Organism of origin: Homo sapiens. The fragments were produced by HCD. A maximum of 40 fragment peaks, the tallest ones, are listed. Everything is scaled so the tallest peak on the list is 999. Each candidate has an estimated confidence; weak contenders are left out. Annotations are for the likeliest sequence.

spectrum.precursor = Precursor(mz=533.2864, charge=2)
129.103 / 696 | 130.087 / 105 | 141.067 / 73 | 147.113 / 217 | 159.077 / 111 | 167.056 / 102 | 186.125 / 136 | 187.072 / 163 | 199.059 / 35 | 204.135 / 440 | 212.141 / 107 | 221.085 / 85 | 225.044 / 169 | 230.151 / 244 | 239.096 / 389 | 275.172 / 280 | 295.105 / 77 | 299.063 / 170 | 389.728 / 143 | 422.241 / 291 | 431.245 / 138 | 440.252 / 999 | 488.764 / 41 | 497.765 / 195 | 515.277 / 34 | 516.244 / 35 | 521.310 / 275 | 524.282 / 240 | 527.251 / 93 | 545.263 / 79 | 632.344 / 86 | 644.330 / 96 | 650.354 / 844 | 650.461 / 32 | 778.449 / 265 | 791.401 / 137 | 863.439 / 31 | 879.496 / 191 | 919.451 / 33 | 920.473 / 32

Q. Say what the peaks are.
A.
- 147.113: y1 +K
- 204.135: y2 +G
- 275.172: y3 +A
- 422.241: y4 +F
- 521.310: y5 +V
- 650.354: y6 +E
- 778.449: y7 +K
- 389.728: y7^2
- 879.496: y8 +T
- 440.252: y8^2
- 497.765: y9^2 +D
- 187.072: b2 +AD
- 545.263: b5 +TKE
- 644.330: b6 +V
- 791.401: b7 +F
- 919.451: b9 +AG
- 129.103: y1-H2O
- 130.087: y1-NH3
- 186.125: y2-H2O
- 632.344: y6-H2O
- 431.245: y8-H2O^2
- 488.764: y9-H2O^2
- 527.251: b5-H2O
- 159.077: a2
- 524.282: p-H2O^2
- 212.141: int. TK-H2O
- 230.151: int. TK

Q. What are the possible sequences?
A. {"ADTKEVFAGK": "very high"}

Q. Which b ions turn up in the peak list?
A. b2, b5, b6, b7 and b9.

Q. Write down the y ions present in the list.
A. y1, y2, y3, y4, y5, y6, y7, y8 and y9.

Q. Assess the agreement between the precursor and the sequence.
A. Theoretical m/z 533.2824; mass error +7.5 ppm.